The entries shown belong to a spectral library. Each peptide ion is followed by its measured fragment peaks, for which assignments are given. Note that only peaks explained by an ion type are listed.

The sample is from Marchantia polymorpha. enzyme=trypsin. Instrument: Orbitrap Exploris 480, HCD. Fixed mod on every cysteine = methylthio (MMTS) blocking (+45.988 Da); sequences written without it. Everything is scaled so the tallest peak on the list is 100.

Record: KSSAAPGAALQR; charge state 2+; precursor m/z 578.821
175.118	9	y1
198.124	6	b2-H2O
216.134	8	b2
286.138	12	b3-NH3
356.708	6	y7²⁺
357.176	30	b4-NH3
374.203	5	b4
417.246	6	a5
445.239	7	b5
615.359	5	y6
712.409	100	y7
783.446	24	y8
941.514	34	y10
1010.534	6	y11-H2O
1028.546	49	y11
Confidence: very likely, 90%

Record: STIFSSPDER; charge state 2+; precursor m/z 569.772
120.081	22	imm(F)
158.092	3	y1-NH3
161.092	18	a2
171.076	16	b2-H2O
175.119	23	y1
189.087	25	b2
233.165	13	internal IF-CO
235.107	3	internal FS
261.160	6	internal IF
284.160	36	b3-H2O
287.135	3	y2-NH3
302.171	7	b3
304.161	51	y2
499.214	8	y4-NH3
516.241	13	y4
603.272	19	y5
690.304	76	y6
819.364	6	y7-H2O
820.352	4	y7-NH3
837.372	100	y7
950.456	24	y8
Confidence: near certain, 99%

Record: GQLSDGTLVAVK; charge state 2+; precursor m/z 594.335
129.102	9	y1-H2O
130.086	5	y1-NH3
143.117	3	internal VA-CO
147.112	15	y1
158.092	5	a2
169.060	43	b2-NH3
171.113	3	internal VA
173.128	3	internal LS-CO
186.087	100	b2
201.123	4	internal LS
246.181	6	y2
274.102	2	internal DGT
282.143	2	b3-NH3
284.196	2	internal LVA
299.171	7	b3
317.218	18	y3
361.135	3	internal SDGT
369.176	3	b4-NH3
371.228	2	internal GTLV
387.186	3	internal DGTL
416.286	10	y4
529.371	4	y5
630.418	2	y6
687.438	16	y7
802.464	15	y8
871.488	3	y9-H2O
889.497	45	y9
984.571	3	y10-H2O
1002.581	26	y10
Confidence: near certain, 99%